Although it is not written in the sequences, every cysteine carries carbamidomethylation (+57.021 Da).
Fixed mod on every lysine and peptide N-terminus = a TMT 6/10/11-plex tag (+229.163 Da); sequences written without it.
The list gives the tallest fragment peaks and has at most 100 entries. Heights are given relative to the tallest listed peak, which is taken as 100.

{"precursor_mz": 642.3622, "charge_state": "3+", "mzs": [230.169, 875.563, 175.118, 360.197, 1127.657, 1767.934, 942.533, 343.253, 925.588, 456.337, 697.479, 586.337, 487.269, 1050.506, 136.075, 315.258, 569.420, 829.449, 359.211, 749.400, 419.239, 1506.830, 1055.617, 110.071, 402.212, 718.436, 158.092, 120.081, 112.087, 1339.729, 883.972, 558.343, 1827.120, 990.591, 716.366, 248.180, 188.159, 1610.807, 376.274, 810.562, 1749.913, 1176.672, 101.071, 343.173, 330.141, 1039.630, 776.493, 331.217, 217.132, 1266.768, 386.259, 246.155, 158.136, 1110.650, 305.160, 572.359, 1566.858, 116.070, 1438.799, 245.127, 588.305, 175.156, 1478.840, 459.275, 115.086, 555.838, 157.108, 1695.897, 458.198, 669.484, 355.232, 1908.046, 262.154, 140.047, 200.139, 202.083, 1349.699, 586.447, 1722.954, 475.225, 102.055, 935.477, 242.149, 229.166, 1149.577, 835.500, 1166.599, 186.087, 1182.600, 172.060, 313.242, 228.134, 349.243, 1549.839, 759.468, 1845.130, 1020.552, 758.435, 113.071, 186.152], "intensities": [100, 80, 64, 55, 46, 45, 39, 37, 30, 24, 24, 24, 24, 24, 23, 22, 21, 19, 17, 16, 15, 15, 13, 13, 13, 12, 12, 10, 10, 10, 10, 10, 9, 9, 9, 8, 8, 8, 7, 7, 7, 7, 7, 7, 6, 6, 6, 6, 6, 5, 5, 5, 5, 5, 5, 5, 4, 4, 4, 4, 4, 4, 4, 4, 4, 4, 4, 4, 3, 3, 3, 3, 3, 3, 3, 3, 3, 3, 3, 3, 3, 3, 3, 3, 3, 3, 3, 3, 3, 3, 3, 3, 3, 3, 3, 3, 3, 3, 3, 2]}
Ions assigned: y1+ (175.118) | y3+ (419.239) | y4+ (776.493) | y5+ (875.563) | y6+ (990.591) | y7+ (1176.672) | y8+ (1339.729) | y9+ (1438.799) | y10+ (1566.858) | b1+ (359.211) | b2+ (487.269) | b3+ (586.337) | b4+ (749.400) | b5+ (935.477) | b6+ (1050.506) | b7+ (1149.577) | b8+ (1506.830) | y1-H2O+ (157.108) | y1-NH3+ (158.092) | y2-NH3+ (305.160) | y3-NH3+ (402.212) | y4-NH3+ (759.468) | y10-NH3+ (1549.839) | a1+ (331.217) | a2+ (459.275) | a3+ (558.343) | a8+ (1478.840) | DVK internal (572.359) | WDVK internal (758.435) | imm Q (101.071) | imm E (102.055) | imm R-NH3 (112.087) | imm F (120.081) | imm Y (136.075) | whole tag (230.169)
Putative peptide: EQVYWDVKPFR (confidence 99%)
Modifications: only the fixed ones
Molecular formula: C86[13C]8H139N19[15N]2O22
Monoisotopic mass: 1924.0613 Da
Error: +1.8 ppm
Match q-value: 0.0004
Neutral mass: 1924.065 Da
Order not shown by the fragments: P9-F10

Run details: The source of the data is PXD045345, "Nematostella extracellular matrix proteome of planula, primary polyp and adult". This one is from Nematostella vectensis. Conditions of this sample: material: decellularized mesoglea (extracellular matrix). The digesting enzyme was trypsin. Instrument: Q Exactive.